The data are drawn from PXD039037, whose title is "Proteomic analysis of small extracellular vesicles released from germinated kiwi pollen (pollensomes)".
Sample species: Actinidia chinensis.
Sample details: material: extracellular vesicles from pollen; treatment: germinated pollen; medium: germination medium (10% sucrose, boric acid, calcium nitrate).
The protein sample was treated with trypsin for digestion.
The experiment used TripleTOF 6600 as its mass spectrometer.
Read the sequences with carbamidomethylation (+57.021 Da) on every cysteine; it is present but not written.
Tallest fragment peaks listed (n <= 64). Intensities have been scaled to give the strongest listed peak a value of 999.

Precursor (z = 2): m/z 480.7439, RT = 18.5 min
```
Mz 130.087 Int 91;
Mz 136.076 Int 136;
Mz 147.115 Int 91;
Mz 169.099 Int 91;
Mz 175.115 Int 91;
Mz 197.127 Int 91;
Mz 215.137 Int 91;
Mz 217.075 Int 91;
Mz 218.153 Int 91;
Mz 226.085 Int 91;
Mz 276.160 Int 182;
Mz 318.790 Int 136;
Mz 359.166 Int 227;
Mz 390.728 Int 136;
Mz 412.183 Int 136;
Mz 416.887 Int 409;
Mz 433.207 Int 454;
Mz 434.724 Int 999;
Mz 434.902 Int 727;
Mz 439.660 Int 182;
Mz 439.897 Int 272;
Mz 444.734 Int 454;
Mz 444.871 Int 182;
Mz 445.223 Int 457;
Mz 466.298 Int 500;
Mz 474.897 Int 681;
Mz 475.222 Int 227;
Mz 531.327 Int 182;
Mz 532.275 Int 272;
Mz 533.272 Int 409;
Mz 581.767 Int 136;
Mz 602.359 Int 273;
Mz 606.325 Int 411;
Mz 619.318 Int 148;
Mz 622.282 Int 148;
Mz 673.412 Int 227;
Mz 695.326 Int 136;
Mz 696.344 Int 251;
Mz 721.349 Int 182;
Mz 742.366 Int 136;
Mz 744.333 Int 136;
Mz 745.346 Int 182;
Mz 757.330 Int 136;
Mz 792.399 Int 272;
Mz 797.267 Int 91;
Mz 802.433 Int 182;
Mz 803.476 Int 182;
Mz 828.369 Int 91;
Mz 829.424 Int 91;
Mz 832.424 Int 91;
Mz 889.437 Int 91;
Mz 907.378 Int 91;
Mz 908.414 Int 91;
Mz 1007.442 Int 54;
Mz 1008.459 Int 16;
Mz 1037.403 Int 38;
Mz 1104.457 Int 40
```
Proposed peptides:
- APADPSQFK (prob. 90%)
Elemental formula: C43H65N11O14 | Theoretical neutral mass: 959.4712 Da | Error: +2.1 ppm | Matched intensity: 14% | Bond coverage: 5 of 8 | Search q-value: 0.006 | Order not shown by the fragments: P5-F8
Explained peaks:
130.087 y1-NH3
147.115 y1
169.099 b2
445.223 y8^2+
606.325 y5
721.349 y6
792.399 y7
889.437 y8